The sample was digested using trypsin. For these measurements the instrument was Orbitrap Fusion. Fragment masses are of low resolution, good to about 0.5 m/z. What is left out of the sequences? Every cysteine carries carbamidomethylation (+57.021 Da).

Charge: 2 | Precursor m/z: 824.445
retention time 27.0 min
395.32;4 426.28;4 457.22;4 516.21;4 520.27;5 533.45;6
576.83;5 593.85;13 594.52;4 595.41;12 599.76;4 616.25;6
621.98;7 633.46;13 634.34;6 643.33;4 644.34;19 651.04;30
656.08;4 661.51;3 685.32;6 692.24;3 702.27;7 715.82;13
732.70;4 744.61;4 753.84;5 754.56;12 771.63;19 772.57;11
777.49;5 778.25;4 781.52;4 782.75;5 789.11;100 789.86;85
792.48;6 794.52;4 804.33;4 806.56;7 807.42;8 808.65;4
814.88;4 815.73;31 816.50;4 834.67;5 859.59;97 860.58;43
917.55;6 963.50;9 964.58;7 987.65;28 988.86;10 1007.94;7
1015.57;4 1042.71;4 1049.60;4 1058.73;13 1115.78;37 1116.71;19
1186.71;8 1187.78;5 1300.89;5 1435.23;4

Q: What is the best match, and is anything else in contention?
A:
- AFENAGAKPEIVVFR: 0.99

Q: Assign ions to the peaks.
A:
- 516.21: b5-NH3
- 520.27: y4
- 533.45: b5
- 593.85: y11++
- 633.46: y5
- 634.34: y5 isotope
- 643.33: b7-H2O
- 644.34: b7-NH3
- 651.04: y12++
- 715.82: y13++
- 789.11: y14++
- 815.73: p-H2O++
- 859.59: y7
- 860.58: y7 isotope
- 987.65: y8
- 1015.57: b10
- 1058.73: y9
- 1115.78: y10
- 1116.71: y10 isotope
- 1186.71: y11
- 1187.78: y11 isotope
- 1300.89: y12